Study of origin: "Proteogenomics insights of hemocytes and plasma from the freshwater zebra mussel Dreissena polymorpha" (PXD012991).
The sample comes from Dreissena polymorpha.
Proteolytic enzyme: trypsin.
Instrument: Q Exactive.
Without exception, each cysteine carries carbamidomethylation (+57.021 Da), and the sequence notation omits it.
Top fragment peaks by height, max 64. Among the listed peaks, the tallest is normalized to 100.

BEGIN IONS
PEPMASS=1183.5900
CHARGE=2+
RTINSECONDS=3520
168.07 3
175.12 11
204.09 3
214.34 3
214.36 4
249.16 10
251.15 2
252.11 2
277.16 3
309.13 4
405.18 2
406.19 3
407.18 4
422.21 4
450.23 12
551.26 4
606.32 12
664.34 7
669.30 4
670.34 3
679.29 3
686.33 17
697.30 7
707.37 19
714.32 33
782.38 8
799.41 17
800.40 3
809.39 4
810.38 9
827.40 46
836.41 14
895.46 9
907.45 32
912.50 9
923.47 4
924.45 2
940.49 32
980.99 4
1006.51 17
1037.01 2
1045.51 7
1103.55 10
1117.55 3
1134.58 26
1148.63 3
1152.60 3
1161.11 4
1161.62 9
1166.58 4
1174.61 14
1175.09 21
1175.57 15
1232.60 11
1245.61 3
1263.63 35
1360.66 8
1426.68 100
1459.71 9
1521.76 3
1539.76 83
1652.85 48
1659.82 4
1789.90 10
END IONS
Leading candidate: YLEGNHLIYEQVAETGVSSTR
How sure: 0.99
Elemental formula: C103H160N28O36 | Theoretical neutral mass: 2365.1550 Da | Error: +4.4 ppm | Cleavages seen: 15 of 20 | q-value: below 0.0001 | From protein: Uncharacterized protein (DPMN_194090, A0A9D3Y3I4) | Protein positions: 114-134 | Species: Dreissena polymorpha | Neutral mass: 2365.165 Da
Fragment assignments: 175.12: y1; 249.16: a2; 251.15: internal HL; 252.11: internal NH; 277.16: b2; 309.13: internal GNH; 422.21: internal GNHL; 450.23: y4; 606.32: y6; 686.33: a6; 697.30: b6-NH3; 707.37: y7; 714.32: b6; 799.41: a7; 809.39: b7-H2O; 810.38: b7-NH3; 827.40: b7; 836.41: y8; 895.46: y16 2+; 907.45: y9; 912.50: a8; 923.47: b8-NH3; 940.49: b8; 980.99: y18 2+; 1006.51: y10; 1037.01: b19-H2O 2+; 1045.51: y19 2+; 1103.55: b9; 1117.55: y11-NH3; 1134.58: y11; 1175.09: precursor-NH3 2+; 1232.60: b10; 1245.61: y12-H2O; 1263.63: y12; 1360.66: b11; 1426.68: y13; 1459.71: b12; 1521.76: y14-H2O; 1539.76: y14; 1652.85: y15; 1789.90: y16